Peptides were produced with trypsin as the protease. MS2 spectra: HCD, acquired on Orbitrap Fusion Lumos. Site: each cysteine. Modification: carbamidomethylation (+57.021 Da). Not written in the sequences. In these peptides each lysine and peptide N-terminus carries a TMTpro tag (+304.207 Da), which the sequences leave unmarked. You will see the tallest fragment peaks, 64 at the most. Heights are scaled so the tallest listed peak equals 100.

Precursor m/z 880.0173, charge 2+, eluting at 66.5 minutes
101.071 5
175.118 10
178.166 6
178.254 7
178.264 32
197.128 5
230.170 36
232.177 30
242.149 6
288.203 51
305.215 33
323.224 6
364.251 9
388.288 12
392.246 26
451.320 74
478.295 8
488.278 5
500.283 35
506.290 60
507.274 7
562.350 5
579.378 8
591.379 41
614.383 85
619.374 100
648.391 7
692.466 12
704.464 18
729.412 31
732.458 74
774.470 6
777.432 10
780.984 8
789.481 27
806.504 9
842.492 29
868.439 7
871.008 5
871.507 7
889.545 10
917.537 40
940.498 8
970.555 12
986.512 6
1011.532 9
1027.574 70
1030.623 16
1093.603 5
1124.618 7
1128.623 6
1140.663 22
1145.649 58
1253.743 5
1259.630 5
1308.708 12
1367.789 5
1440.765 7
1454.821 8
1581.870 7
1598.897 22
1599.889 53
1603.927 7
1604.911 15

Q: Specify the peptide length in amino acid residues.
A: Residues: 10.

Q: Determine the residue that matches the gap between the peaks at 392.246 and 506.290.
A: The interval measures 114.044 and matches asparagine (N), residue mass 114.043.

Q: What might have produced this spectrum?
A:
* SNLIGQLDYK - 0.99

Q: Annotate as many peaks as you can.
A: b3 619.374, y2 614.383, b4 732.458, y1 451.320, y6 1027.574, b2 506.290, b8 1145.649, a3 591.379, b6 917.537, tag ion 305.215, y3 729.412, y4 842.492, b5 789.481, b1 392.246, y7 1140.663, a4 704.464, b7 1030.623, y5 970.555, b9 1308.708, a6 889.545, a1 364.251, a2 478.295, parent-NH3++ 871.507, int(QL) 242.149, b8-NH3 1128.623, y9 1367.789, parent-H2O++ 871.008, y8 1253.743, b2-H2O 488.278, Q immonium 101.071

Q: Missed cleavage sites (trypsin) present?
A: No missed cleavages.